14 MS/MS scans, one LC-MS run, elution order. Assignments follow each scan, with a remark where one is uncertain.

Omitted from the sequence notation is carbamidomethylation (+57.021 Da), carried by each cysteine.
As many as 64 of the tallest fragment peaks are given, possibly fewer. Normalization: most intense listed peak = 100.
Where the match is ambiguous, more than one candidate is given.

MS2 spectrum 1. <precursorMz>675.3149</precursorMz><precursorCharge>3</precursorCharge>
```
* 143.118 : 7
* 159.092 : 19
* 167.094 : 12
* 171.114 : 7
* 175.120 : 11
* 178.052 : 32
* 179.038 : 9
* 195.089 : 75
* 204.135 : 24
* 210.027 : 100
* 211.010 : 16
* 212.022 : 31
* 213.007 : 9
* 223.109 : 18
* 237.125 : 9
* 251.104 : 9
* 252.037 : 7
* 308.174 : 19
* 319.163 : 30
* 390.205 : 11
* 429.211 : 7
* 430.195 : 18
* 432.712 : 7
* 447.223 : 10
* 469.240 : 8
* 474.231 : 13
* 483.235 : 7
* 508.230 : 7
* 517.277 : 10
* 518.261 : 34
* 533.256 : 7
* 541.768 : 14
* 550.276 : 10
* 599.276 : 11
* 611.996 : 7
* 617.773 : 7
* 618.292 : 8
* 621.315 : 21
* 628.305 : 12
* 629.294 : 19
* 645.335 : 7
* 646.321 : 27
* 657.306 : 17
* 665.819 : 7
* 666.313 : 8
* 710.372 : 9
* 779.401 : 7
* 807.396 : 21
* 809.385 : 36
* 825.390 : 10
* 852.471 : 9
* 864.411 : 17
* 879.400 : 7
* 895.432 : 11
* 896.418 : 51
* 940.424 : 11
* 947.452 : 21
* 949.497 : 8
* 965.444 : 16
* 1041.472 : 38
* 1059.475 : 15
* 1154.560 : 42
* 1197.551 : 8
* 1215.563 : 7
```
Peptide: IGQHNAWGTYSYQAQN[Deamidated]GK (99%)
Matched intensity: 48%
Cleavages seen: 13 of 17
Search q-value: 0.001
Annotation:
* 896.418 = y8
* 1041.472 = y9-H2O
* 809.385 = y7
* 518.261 = y5
* 319.163 = y3
* 646.321 = y6
* 204.135 = y2
* 621.315 = b6
* 947.452 = b9-H2O
* 807.396 = b7
* 159.092 = imm. W
* 629.294 = y6-NH3
* 223.109 = int. YS-CO
* 430.195 = y4-NH3
* 864.411 = b8
* 1059.475 = y9
* 474.231 = b9-H2O(2+)
* 599.276 = b11-H2O(2+)
* 447.223 = y4
* 550.276 = b5
* 251.104 = int. YS
* 1197.551 = b11-H2O
* 143.118 = a2
* 779.401 = a7
* 429.211 = y4-H2O
* 533.256 = b5-NH3
* 171.114 = b2
* 432.712 = b8(2+)
* 1215.563 = b11
* 879.400 = y8-NH3
* 483.235 = b9(2+)

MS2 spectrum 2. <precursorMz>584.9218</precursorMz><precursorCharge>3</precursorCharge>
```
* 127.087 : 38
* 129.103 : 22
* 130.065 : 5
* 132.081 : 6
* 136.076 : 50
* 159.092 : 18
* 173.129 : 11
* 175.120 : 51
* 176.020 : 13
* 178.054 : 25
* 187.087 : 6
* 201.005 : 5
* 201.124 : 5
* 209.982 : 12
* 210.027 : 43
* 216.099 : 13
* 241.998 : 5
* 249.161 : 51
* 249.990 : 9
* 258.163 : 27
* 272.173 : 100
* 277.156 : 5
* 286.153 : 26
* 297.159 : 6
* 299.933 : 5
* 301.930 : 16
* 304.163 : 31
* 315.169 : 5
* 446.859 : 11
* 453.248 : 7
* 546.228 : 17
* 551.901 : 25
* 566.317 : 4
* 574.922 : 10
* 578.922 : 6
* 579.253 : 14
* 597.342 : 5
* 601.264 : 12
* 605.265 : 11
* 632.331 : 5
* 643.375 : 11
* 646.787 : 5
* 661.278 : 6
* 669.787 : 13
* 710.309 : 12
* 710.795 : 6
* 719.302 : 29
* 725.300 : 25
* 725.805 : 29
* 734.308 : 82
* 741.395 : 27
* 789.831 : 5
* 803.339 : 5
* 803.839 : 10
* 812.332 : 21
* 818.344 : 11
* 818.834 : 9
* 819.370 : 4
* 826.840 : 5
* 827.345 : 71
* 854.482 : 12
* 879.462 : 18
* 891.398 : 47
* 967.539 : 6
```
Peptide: unknown

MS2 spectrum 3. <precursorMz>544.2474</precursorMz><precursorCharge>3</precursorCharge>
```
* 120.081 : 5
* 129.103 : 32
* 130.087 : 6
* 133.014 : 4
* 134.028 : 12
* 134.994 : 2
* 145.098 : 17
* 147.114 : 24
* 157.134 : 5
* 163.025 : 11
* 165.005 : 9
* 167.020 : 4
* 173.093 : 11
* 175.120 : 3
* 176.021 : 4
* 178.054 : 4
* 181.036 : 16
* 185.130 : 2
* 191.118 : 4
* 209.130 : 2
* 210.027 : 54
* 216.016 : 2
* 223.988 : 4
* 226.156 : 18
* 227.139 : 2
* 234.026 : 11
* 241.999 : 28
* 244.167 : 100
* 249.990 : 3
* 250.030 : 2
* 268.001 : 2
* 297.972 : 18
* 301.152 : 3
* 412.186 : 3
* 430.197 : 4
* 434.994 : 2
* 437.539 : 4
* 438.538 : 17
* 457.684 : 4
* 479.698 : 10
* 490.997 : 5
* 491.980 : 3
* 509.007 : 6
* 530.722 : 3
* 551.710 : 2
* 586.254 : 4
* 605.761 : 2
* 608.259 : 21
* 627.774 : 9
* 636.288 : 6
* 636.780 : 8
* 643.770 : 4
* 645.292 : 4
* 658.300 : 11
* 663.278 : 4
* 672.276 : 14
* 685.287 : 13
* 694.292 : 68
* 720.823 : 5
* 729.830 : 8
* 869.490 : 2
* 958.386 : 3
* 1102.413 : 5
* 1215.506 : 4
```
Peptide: TALGDISFDEKGDPK and a calcium ion in place of two protons (+37.947 Da), position not fixed by the fragments (90%)
Annotation:
* 244.167 = y2
* 694.292 = b13(2+)
* 129.103 = y1-H2O
* 147.114 = y1
* 226.156 = y2-H2O
* 145.098 = a2
* 685.287 = b13-H2O(2+)
* 173.093 = b2
* 627.774 = b12-H2O(2+)
* 729.830 = y13(2+)
* 636.780 = b12(2+)
* 130.087 = y1-NH3
* 157.134 = int. AL-CO
* 720.823 = y13-H2O(2+)
* 120.081 = imm. F
* 430.197 = int. EKGD
* 530.722 = y9(2+)
* 958.386 = b9
* 301.152 = int. KGD
* 185.130 = int. AL
* 227.139 = y2-NH3

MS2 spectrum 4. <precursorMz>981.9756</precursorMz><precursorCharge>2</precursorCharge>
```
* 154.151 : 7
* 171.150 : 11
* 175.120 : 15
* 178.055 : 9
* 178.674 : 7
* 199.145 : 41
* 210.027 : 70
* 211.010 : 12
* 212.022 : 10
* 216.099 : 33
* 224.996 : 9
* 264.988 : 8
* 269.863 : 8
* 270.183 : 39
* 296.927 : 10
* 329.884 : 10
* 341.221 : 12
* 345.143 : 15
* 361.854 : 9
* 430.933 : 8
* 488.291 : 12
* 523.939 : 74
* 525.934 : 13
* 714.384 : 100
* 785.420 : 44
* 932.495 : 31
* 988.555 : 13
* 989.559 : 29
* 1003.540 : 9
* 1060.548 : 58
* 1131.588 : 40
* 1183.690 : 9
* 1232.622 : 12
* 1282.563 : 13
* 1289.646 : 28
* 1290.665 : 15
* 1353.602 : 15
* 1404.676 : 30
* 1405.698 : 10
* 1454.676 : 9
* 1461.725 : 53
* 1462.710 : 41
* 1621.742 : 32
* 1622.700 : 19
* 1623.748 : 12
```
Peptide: VVAACGN[Deamidated]GTAGAFAPEALER as its M+1 isotope (90%)
Matched intensity: 55%
Cleavages seen: 15 of 19
Annotation:
* 714.384 = y6
* 1060.548 = y10
* 1461.725 = y15
* 785.420 = y7
* 199.145 = b2
* 1131.588 = y11
* 270.183 = b3
* 1621.742 = y16
* 932.495 = y8
* 1404.676 = y14
* 1289.646 = y13
* 345.143 = int. N[Deamidated]GTA
* 175.120 = y1
* 488.291 = y4
* 1232.622 = y12
* 341.221 = b4
* 171.150 = a2
* 1003.540 = y9

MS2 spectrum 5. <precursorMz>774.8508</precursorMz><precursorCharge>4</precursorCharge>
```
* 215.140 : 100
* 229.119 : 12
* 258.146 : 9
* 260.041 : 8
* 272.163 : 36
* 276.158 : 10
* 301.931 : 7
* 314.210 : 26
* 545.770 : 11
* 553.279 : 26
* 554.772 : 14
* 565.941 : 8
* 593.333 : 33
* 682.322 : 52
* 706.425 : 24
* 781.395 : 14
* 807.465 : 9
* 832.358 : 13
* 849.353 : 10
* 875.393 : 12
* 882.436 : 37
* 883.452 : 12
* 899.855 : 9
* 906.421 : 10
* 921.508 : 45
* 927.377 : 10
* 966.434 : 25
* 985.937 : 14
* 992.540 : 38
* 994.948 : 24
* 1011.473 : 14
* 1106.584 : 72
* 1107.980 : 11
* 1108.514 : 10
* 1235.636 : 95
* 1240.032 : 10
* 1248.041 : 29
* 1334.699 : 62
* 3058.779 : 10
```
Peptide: SLAMAKPLSDGQVTYEDGSPETVEQYSR with a calcium ion in place of two protons (+37.947 Da); the site is not settled (40%) or other (60%)
Annotation:
* 682.322 = y5
* 882.436 = y7
* 272.163 = b3
* 1248.041 = y22(2+)
* 553.279 = y4
* 994.948 = b19(2+)
* 554.772 = y9(2+)
* 781.395 = y6
* 985.937 = b19-H2O(2+)
* 1011.473 = y8
* 1107.980 = b21(2+)
* 545.770 = y9-H2O(2+)
* 849.353 = y14(2+)
* 1108.514 = y9
* 899.855 = y15(2+)

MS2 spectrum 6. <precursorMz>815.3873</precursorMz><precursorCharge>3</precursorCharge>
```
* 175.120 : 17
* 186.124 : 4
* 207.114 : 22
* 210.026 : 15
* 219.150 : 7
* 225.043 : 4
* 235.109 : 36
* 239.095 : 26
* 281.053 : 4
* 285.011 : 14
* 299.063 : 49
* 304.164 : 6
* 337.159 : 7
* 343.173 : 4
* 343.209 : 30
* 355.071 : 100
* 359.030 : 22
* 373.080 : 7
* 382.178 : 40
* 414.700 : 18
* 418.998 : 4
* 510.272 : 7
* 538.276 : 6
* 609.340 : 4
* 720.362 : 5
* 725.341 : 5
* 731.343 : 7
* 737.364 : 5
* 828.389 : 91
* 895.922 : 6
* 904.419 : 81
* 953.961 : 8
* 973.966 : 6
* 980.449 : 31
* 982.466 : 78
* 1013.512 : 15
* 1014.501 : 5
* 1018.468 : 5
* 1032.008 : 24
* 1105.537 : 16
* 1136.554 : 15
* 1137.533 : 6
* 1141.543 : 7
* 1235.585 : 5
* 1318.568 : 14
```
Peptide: YAFVGVPFDEGNIGKPGSEDAPR, carrying a sodium ion in place of a proton (+21.982 Da) at an undetermined site (90%)
Annotation:
* 828.389 = y8
* 904.419 = y17(2+)
* 982.466 = y19(2+)
* 382.178 = b3
* 235.109 = b2
* 343.209 = y3
* 1032.008 = y20(2+)
* 207.114 = a2
* 414.700 = y8(2+)
* 175.120 = y1
* 1105.537 = y21(2+)
* 1013.512 = y10
* 1318.568 = b12
* 953.961 = y18(2+)
* 731.343 = y7
* 510.272 = a5
* 538.276 = b5
* 895.922 = y17-NH3(2+)
* 973.966 = y19-NH3(2+)
* 737.364 = y21(3+)
* 1018.468 = b9
* 186.124 = int. GK

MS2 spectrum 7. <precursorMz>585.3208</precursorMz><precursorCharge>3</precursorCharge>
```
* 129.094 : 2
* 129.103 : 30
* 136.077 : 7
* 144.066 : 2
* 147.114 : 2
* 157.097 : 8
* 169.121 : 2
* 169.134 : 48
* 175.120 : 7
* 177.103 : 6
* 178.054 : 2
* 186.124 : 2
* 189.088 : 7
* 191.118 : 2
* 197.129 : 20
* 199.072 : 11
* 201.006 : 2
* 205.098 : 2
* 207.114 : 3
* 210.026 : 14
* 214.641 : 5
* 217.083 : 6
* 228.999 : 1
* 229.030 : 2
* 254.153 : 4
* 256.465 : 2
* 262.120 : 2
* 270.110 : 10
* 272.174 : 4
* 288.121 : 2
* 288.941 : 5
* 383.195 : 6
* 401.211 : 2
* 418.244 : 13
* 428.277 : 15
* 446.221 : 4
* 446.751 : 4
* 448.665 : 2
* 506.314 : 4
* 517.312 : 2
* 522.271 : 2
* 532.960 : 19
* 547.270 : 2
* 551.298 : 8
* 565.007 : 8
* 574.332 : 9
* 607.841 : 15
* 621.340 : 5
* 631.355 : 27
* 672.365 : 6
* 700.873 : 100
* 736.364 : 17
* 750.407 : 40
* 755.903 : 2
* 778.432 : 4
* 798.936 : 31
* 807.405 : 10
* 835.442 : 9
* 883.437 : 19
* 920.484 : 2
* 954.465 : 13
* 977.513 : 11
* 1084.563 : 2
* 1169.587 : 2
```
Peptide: GVPVGEITACILDRPR as its M+1 isotope (99%)
Matched intensity: 58%
Cleavages seen: 9 of 15
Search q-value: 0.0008
Annotation:
* 700.873 = y12(2+)
* 169.134 = int. VP-CO
* 750.407 = y13(2+)
* 798.936 = y14(2+)
* 129.103 = a2
* 197.129 = int. VP
* 532.960 = y14(3+)
* 428.277 = y3
* 607.841 = y10(2+)
* 551.298 = y9(2+)
* 157.097 = b2
* 175.120 = y1
* 383.195 = int. PVGE
* 672.365 = y11(2+)
* 214.641 = y3(2+)
* 254.153 = b3
* 272.174 = y2
* 1084.563 = y9-NH3

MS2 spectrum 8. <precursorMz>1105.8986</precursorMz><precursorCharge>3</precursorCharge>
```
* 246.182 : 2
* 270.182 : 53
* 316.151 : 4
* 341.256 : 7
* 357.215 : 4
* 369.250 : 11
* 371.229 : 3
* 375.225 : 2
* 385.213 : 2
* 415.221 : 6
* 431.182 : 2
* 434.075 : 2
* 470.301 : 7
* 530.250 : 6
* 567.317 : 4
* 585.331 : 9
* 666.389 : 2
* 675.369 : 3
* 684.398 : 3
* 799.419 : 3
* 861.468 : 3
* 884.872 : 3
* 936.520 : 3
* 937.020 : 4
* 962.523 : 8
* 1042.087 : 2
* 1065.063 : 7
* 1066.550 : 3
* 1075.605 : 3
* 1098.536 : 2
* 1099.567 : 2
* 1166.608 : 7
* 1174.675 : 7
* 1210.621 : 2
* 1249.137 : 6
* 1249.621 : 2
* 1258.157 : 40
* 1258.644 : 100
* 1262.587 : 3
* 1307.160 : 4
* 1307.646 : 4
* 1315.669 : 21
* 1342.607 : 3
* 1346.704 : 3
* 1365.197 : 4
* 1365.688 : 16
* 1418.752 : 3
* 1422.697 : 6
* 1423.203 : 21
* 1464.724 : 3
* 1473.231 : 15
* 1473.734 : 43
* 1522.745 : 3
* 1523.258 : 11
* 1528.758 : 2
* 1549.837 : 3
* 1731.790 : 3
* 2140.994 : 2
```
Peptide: GLVVTDVDPSSDAADRGIQAGDVITSVNSVEVK as its M+2 isotope (99%)
Matched intensity: 70%
Cleavages seen: 16 of 32
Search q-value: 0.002
Annotation:
* 270.182 = b3
* 1473.734 = y29(2+) M+1
* 1258.157 = y25(2+)
* 1423.203 = y28(2+) M+1
* 1315.669 = y26(2+)
* 1365.688 = y27(2+) M+1
* 1473.231 = y29(2+)
* 369.250 = b4
* 1523.258 = y30(2+) M+1
* 585.331 = b6
* 962.523 = y9
* 470.301 = b5
* 1065.063 = y21(2+)
* 341.256 = a4
* 1174.675 = y11
* 415.221 = int. VVTD
* 1422.697 = y28(2+)
* 1249.137 = y25-H2O(2+)
* 1307.160 = y26-NH3(2+)
* 357.215 = y3-H2O
* 567.317 = b6-H2O
* 937.020 = y18(2+) M+1
* 316.151 = int. VTD
* 1365.197 = y27(2+)
* 1075.605 = y10
* 684.398 = b7
* 861.468 = y8
* 1522.745 = y30(2+)
* 799.419 = b8
* 1346.704 = y13
* 675.369 = y6
* 1464.724 = y29-NH3(2+)
* 936.520 = y18(2+)
* 375.225 = y3
* 1099.567 = p-NH3(3+)
* 1249.621 = y25-NH3(2+)
* 431.182 = int. TDVD
* 246.182 = y2
* 666.389 = b7-H2O
* 385.213 = int. GDVI

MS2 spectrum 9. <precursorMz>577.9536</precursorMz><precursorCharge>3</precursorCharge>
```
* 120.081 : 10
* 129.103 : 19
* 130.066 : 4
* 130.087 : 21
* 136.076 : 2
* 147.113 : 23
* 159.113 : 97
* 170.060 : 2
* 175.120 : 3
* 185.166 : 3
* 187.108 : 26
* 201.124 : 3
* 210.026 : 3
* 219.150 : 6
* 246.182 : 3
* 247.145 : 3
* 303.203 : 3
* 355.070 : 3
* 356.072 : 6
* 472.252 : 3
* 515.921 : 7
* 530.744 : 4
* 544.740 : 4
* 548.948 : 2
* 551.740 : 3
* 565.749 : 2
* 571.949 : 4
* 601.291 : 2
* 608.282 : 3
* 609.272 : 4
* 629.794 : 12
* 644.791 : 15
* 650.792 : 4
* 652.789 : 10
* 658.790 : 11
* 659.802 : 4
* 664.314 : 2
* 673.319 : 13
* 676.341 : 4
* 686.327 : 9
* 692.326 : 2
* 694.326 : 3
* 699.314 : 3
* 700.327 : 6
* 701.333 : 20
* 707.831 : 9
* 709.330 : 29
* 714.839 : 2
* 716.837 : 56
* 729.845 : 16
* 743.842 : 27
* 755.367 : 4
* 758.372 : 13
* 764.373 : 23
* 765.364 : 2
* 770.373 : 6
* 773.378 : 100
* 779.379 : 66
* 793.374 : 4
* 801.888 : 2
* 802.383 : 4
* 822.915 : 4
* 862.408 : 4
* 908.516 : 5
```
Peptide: not identified

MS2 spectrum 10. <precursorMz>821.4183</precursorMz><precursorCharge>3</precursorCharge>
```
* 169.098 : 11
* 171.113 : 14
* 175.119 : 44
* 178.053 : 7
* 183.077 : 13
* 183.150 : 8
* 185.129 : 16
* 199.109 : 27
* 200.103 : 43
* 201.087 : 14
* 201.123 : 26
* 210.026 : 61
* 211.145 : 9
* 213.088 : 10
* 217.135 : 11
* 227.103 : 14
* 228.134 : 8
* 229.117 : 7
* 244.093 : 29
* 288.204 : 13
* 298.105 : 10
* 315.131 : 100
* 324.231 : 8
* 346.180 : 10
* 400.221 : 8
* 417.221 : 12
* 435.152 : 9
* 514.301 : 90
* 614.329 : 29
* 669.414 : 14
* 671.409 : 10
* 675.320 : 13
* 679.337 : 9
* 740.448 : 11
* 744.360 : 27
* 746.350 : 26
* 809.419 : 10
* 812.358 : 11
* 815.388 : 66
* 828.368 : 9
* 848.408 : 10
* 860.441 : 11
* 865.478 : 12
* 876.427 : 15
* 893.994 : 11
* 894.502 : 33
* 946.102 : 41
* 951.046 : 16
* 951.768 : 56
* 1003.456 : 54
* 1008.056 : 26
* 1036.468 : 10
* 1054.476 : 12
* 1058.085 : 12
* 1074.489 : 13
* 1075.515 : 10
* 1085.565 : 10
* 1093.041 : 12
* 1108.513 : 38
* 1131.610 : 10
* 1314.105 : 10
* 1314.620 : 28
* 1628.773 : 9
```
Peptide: ALPLLYVSELSAEAGMADDPELR as its M+2 isotope (90%)
Matched intensity: 26%
Cleavages seen: 9 of 22
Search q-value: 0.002
Annotation:
* 514.301 = y4
* 815.388 = y7
* 1003.456 = y9
* 175.119 = y1
* 744.360 = y6
* 185.129 = b2
* 1074.489 = y10
* 288.204 = y2
* 671.409 = b6
* 324.231 = int. LPL
* 400.221 = y3-NH3

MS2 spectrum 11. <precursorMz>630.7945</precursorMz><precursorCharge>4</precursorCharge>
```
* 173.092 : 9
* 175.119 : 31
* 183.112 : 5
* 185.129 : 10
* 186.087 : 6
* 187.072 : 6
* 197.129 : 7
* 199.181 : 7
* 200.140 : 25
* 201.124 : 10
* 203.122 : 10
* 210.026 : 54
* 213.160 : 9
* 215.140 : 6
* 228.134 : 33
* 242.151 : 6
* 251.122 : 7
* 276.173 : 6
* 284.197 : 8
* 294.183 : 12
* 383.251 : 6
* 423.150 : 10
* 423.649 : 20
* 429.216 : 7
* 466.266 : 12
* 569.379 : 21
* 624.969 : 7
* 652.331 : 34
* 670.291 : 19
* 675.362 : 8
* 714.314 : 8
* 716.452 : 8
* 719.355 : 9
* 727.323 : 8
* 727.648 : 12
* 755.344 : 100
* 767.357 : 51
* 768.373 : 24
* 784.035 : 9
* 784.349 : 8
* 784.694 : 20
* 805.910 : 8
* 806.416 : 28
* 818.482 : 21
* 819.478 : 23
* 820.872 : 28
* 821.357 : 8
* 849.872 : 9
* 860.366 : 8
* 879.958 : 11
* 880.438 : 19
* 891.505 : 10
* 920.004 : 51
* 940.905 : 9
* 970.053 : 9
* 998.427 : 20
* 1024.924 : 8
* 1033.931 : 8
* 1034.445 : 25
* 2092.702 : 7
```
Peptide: GLGLLADATETLGSGDMLDGETAFK with a potassium ion in place of a proton (+37.956 Da); the site is not settled (40%) or other (60%)
Annotation:
* 767.357 = y7
* 652.331 = y6
* 228.134 = b3
* 200.140 = a3
* 998.427 = y19(2+)
* 880.438 = y8
* 466.266 = y4
* 294.183 = y2
* 940.905 = y18(2+)
* 1033.931 = y20(2+)
* 284.197 = int. LGL
* 1024.924 = y20-H2O(2+)
* 276.173 = y2-H2O
* 183.112 = y3(2+)

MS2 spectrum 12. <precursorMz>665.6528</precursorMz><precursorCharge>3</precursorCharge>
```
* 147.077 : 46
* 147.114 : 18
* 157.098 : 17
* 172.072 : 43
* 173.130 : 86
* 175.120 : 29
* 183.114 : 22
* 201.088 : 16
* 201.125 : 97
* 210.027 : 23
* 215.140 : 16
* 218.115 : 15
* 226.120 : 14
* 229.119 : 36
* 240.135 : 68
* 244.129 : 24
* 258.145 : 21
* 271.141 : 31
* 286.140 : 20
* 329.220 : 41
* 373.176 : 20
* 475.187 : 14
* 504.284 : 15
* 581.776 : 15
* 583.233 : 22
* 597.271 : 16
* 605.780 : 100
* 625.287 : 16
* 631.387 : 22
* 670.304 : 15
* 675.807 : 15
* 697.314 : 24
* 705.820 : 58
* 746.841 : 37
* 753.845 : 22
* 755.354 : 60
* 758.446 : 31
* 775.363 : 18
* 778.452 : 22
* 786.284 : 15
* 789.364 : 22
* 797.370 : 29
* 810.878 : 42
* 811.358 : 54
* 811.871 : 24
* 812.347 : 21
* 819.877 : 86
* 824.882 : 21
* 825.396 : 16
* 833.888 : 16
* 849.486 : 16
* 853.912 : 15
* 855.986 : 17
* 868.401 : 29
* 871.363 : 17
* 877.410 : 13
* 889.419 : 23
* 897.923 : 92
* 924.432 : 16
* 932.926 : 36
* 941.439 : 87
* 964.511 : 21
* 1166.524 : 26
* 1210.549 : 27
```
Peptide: LSGVEVAEPILTDMVNAAQ and a calcium ion in place of two protons (+37.947 Da), position not fixed by the fragments (40%) or other (60%)
Annotation:
* 201.125 = b2
* 173.130 = a2
* 240.135 = b3-H2O
* 147.077 = y1
* 271.141 = y3-H2O
* 1210.549 = y11
* 244.129 = int. SGV
* 183.114 = b2-H2O
* 258.145 = b3
* 373.176 = int. SGVE
* 286.140 = int. GVE
* 201.088 = y2-NH3
* 218.115 = y2
* 786.284 = y7
* 226.120 = int. SGV-H2O

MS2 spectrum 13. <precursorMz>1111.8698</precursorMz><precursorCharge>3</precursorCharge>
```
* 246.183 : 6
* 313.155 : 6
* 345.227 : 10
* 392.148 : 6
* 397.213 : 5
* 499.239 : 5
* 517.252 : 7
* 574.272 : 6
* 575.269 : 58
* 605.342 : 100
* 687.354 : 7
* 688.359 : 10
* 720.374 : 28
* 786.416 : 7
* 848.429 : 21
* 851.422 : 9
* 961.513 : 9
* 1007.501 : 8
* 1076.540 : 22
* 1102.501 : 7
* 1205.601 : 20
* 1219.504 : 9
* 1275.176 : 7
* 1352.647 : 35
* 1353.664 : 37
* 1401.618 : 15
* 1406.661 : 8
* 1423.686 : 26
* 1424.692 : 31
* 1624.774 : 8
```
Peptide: GSVCIYQGEELGLTEASLAFEDLQDPYGIR as its M+3 isotope (90%)
Matched intensity: 62%
Cleavages seen: 11 of 29
Annotation:
* 605.342 = y5
* 1352.647 = y11
* 1424.692 = y12 M+1
* 720.374 = y6
* 1423.686 = y12
* 1076.540 = y9
* 848.429 = y7
* 1205.601 = y10
* 345.227 = y3
* 961.513 = y8
* 1406.661 = b13
* 517.252 = b5
* 392.148 = int. FED
* 499.239 = b5-H2O

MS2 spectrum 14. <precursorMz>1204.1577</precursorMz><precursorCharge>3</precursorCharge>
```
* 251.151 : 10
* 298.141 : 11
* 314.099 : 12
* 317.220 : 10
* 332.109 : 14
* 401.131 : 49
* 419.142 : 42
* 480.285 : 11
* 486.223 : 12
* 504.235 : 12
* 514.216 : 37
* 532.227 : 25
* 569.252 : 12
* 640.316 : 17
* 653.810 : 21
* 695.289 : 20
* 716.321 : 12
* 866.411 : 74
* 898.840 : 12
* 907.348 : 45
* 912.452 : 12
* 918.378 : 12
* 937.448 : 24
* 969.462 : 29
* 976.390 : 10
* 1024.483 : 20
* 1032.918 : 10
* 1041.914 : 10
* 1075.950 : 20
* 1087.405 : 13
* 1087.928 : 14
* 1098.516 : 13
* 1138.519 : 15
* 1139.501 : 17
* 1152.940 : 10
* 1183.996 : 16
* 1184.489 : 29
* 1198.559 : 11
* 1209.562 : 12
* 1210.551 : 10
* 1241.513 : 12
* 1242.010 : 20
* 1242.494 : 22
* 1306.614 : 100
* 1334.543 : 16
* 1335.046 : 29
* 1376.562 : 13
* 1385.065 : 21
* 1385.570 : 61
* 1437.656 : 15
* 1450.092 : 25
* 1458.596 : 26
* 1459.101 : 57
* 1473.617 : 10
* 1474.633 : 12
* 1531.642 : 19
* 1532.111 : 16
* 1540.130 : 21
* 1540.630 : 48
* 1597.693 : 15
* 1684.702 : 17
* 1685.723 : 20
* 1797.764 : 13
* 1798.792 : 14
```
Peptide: not identified

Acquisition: The enzyme used for digestion was trypsin. The peptides were measured on Q Exactive.